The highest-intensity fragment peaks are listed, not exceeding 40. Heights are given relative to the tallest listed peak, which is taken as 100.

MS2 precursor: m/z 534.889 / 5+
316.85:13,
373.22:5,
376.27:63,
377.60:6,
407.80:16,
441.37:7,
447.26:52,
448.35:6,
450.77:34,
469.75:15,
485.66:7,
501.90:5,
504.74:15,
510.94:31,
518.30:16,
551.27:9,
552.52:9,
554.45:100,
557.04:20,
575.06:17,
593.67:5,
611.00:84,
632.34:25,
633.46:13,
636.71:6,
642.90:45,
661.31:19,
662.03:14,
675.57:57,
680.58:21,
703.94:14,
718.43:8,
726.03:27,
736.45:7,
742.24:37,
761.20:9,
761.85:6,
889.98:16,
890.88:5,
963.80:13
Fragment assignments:
y1 +K(tmt)	376.27
y2 +A	447.26
y3 +A	518.30
y4 +N	632.34
y4 2+	316.85
y5 2+ +I	373.22
y7 2+ +QF	510.94
y10 2+ +GN(deam)E	661.31
y11 2+ +E	726.03
b7 2+	504.74
b8 2+ +V	554.45
b9 2+ +L	611.00
b10 2+ +E	675.57
b11 2+ +G	703.94
b12 2+ +N(deam)	761.20
b15 2+ +EQF	963.80
y2 iso1	448.35
y4 iso1	633.46
Rank 1: (tmt)-LGEHNIDVLEGN(deam)EQFINAAK(tmt) (leaning, 80%); alternatively (tmt)-LGEHNIDVLEGNEQ(deam)FINAAK(tmt) (doubtful, 15%)
Same sequence; the site is what is uncertain.
From protein: Trypsin (P00761) | Precursor neutral mass: 2669.409 Da

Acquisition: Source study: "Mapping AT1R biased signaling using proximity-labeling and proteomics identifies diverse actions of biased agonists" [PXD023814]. In terms of species, the sample is from Homo sapiens. Experimental condition: material: cells (streptavidin-enriched proximity-labeled proteins); genotype: doxycycline-inducible AT1R-APEX overexpression; extract: biotin-streptavidin enrichment; method: TMT multiplexed labeling, Orbitrap. The proteins were cleaved with trypsin. Method used for fragmentation: CID. Fragment m/z values are accurate only to about 0.5.